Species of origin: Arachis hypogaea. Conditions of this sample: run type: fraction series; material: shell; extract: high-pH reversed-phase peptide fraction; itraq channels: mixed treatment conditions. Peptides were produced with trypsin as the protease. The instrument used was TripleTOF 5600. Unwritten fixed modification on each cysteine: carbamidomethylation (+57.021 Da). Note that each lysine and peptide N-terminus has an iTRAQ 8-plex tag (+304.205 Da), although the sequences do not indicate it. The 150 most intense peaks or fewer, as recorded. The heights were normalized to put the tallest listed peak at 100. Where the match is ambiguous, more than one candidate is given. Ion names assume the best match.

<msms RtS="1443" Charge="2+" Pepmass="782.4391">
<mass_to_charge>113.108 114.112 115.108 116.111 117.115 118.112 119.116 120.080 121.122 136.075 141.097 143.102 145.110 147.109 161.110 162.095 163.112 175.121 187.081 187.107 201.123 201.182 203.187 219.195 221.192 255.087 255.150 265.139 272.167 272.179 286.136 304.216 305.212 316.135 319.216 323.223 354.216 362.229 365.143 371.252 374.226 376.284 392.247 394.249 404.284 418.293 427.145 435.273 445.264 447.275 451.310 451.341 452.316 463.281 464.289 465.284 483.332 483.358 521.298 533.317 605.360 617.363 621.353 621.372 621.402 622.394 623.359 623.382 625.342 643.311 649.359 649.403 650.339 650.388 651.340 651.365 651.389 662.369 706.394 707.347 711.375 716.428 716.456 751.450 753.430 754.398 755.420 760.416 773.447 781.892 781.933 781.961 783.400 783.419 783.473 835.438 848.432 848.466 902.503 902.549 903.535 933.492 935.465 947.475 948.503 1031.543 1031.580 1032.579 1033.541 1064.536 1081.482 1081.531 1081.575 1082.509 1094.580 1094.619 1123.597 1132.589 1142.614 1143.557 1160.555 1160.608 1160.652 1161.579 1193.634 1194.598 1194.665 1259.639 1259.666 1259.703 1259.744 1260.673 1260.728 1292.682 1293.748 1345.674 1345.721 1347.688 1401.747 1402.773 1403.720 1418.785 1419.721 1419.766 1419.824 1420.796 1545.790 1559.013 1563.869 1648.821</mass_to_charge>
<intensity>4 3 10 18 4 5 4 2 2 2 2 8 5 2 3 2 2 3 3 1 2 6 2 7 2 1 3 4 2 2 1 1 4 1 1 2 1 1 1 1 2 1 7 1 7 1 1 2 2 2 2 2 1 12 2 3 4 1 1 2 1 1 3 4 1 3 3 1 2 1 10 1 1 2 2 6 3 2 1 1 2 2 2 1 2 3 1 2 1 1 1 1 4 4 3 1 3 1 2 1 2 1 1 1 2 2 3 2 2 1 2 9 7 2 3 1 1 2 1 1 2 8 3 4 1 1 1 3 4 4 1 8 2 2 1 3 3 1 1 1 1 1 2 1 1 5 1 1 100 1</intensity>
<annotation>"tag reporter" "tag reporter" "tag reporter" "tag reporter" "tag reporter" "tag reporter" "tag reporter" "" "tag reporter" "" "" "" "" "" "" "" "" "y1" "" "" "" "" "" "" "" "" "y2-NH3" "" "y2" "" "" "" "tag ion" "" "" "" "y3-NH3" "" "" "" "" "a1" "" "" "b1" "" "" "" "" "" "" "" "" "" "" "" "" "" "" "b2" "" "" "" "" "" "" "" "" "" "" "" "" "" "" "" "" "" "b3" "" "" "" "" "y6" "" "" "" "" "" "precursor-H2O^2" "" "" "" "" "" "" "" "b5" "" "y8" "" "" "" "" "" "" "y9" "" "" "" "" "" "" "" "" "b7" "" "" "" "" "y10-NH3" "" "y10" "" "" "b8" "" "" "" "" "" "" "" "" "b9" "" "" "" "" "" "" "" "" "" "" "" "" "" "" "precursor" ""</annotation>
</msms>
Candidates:
- VEEGEVFVVPR, 90%
Modified residues: only the fixed ones
Theoretical neutral mass: 1562.8611 Da
Mass error: +1.6 ppm
Intensity explained: 41%
Backbone bonds with an ion: 8 of 10
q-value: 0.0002
Observed mass: 1562.864 Da